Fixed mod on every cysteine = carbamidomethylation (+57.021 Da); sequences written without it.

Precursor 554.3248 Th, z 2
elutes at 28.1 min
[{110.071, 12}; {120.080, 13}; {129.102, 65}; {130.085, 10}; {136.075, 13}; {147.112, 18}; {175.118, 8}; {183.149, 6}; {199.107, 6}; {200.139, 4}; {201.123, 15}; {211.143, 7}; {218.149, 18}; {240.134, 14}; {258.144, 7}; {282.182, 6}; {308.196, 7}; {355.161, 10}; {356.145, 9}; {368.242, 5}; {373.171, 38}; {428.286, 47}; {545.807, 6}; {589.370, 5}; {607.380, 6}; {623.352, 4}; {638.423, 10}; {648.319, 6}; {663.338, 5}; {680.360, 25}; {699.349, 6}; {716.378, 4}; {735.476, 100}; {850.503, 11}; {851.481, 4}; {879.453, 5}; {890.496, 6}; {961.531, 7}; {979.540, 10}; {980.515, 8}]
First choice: KEDPPIPLAK
Confidence: confident
Not ruled out: n/a
Modifications: none | Formula: C51H86N12O15 | Calculated monoisotopic mass: 1106.6336 Da | Precursor mass error: +1.3 ppm | Bond coverage: 7 of 9 | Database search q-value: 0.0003
Matched peaks: {"129.10": "y1-H2O", "130.09": "y1-NH3", "147.11": "y1", "183.15": "int. PI-CO", "200.14": "y2-H2O", "201.12": "y2-NH3", "211.14": "int. PI", "218.15": "y2", "240.13": "b2-H2O", "258.14": "b2", "282.18": "int. PLA", "308.20": "int. PPI", "355.16": "b3-H2O", "356.15": "b3-NH3", "368.24": "y7^2", "373.17": "b3", "428.29": "y4", "545.81": "parent-NH3^2", "589.37": "int. PPIPLA", "638.42": "y6", "663.34": "b6-NH3", "680.36": "b6", "735.48": "y7", "850.50": "y8", "890.50": "b8", "961.53": "b9", "979.54": "y9"}

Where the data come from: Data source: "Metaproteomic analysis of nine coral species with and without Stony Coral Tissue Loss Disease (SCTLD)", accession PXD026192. The sample: organism: Dichocoenia stokesii; material: coral nubbin (tissue with skeleton). The proteins were cleaved with trypsin. The instrument used was Orbitrap Fusion Lumos.